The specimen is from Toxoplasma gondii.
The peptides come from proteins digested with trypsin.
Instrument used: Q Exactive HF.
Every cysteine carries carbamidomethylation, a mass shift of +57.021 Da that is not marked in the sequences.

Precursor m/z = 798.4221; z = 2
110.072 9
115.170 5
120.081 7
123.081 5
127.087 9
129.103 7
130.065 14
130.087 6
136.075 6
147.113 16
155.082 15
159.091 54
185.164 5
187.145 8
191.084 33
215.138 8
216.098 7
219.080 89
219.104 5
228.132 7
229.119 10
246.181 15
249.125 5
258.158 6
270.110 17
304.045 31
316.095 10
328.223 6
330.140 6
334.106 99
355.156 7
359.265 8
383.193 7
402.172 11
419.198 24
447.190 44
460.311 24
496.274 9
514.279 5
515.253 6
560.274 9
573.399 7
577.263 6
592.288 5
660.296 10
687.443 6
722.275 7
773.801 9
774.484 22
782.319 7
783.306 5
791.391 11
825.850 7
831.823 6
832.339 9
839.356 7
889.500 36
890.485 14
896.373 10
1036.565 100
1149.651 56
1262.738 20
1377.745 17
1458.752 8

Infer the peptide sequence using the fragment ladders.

The precursor, m/z 798.4221 with charge state 2+, has neutral mass 1594.830 Da.

The y ions, taken from the C-terminus, build up from water plus a proton (19.018):
y1 147.113: +128.095 = K
y2 246.181: +99.068 = V
y3 359.265: +113.084 = L/I
y4 460.311: +101.046 = T
y5 573.399: +113.088 = L/I
y6 687.443: +114.044 = N
y8 889.500: +202.057 = a gap (could be D + S, in either order)
y9 1036.565: +147.065 = F
y10 1149.651: +113.086 = L/I
y11 1262.738: +113.087 = L/I
From the final y ion to the whole peptide (MH+): 333.10 = a gap (could be M(+15.99) + W, in either order)

In the b series, reading runs from the N-terminus and begins at a proton (1.007):
b2 219.080: +218.073 = a gap (could be A + M(+15.99), or M + S, in either order)
b3 334.106: +115.026 = D
b4 447.190: +113.084 = L/I
b5 560.274: +113.084 = L/I

Together the steps give [gap 218.073]DLLF[gap 202.057]NLTLVK, with each open stretch written as its mass. L stands for leucine or isoleucine, which have the same mass.

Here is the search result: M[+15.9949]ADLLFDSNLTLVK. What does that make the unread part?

- M[+15.9949]A: calculated 218.073, observed 218.073
- DS: calculated 202.059, observed 202.057
Total: 1594.828 Da calculated, 1594.830 Da from the precursor.

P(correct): 0.99
Fragment assignments: {"120.081": "immonium F", "129.103": "y1-H2O+", "130.087": "y1-NH3+", "147.113": "y1+", "155.082": "b2-CH4SO+", "187.145": "LT-CO internal", "191.084": "a2+", "215.138": "LT internal", "219.080": "b2+", "228.132": "NL internal", "229.119": "DL internal", "246.181": "y2+", "270.110": "b3-CH4SO+", "316.095": "b3-H2O+", "328.223": "LTL internal", "334.106": "b3+", "359.265": "y3+", "383.193": "b4-CH4SO+", "419.198": "a4+", "447.190": "b4+", "460.311": "y4+", "496.274": "b5-CH4SO+", "560.274": "b5+", "573.399": "y5+", "687.443": "y6+", "889.500": "y8+", "1036.565": "y9+", "1149.651": "y10+", "1262.738": "y11+"}